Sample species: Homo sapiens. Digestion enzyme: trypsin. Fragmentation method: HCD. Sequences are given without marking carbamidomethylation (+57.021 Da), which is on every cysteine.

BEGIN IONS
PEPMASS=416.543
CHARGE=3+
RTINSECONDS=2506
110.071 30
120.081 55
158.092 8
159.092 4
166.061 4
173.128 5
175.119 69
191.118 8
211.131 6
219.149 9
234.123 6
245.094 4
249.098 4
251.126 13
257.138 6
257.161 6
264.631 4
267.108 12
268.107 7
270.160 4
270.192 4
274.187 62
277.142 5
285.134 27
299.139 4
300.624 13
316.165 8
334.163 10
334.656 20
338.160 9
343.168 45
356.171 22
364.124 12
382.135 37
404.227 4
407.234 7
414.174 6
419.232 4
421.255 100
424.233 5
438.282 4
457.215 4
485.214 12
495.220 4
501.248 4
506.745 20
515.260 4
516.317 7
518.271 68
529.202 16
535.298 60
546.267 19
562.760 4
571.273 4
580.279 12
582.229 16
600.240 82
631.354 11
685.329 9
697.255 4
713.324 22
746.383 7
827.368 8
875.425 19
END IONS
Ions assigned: {"175.119": "y1 +R", "274.187": "y2 +V", "421.255": "y3 +F", "211.131": "y3^2+", "535.298": "y4 +N", "515.260": "y8^2+", "356.171": "b3 +AFH", "485.214": "b4 +Q(+0.98)", "600.240": "b5 +D", "300.624": "b5^2+", "713.324": "b6 +L", "827.368": "b7 +N", "158.092": "y1-NH3", "257.161": "y2-NH3", "404.227": "y3-NH3", "518.271": "y4-NH3", "631.354": "y5-NH3", "746.383": "y6-NH3", "875.425": "y7-NH3", "506.745": "y8-NH3^2+", "580.279": "y9-NH3^2+", "338.160": "b3-H2O", "582.229": "b5-H2O", "191.118": "a2", "457.215": "a4", "685.329": "a6", "257.138": "int(FH-CO)", "267.108": "int(HQ(+0.98))", "285.134": "int(FH)", "382.135": "int(HQ(+0.98)D)", "414.174": "int(FHQ(+0.98))", "495.220": "int(HQ(+0.98)DL)", "529.202": "int(FHQ(+0.98)D)", "110.071": "Imm-H", "120.081": "Imm-F"}
Plausible peptides:
  AFHQ(+0.98)DLNFVR (99%)
PTMs: deamidation on Q4 | Formula: C57H82N16O16 | Matched intensity: 79% | Precursor neutral mass: 1246.607 Da | Order not fixed by the main ion series: A1-F2